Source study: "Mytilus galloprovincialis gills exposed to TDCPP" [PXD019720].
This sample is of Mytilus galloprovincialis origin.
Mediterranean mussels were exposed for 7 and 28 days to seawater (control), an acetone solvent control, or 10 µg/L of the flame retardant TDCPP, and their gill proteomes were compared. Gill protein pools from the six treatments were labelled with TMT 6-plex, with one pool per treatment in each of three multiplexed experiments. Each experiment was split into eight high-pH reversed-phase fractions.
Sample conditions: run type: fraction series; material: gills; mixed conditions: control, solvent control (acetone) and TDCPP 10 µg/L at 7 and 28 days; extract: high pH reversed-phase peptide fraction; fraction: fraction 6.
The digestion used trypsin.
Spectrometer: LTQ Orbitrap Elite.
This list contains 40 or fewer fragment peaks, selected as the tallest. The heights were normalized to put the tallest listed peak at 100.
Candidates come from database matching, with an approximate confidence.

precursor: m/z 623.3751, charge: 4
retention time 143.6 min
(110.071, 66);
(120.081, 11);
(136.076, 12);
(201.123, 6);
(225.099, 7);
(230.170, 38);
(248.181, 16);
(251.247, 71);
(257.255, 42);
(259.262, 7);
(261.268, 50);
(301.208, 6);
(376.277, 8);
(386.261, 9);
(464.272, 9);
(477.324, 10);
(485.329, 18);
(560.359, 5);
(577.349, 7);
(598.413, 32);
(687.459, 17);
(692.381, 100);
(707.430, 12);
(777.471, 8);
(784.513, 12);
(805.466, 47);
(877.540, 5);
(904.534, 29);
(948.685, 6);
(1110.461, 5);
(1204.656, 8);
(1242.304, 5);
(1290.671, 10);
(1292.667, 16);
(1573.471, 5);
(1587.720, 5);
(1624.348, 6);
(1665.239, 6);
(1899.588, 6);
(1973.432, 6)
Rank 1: [TMT6plex]-VGVIITDGDSK[TMT6plex]YPPLTK[TMT6plex] 90%
Formula: C106[13C]12H195N22[15N]3O32
Precursor mass error: -0.0 ppm
Backbone bonds with an ion: 7 of 16
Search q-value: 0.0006
From protein: Uncharacterized protein (MGAL_10B005637, A0A8B6FYG0)
Residues: 550-566
Taxon: Mytilus galloprovincialis
Order not fixed by the main ion series: V1-G2, I5-Y12, P14-L15
Matched peaks: 230.17 = cleaved tag; 598.41 = b4; 485.33 = b3; 687.46 = y4; 784.51 = y5; 136.08 = imm. Y; 477.32 = y2; 386.26 = b2; 376.28 = y1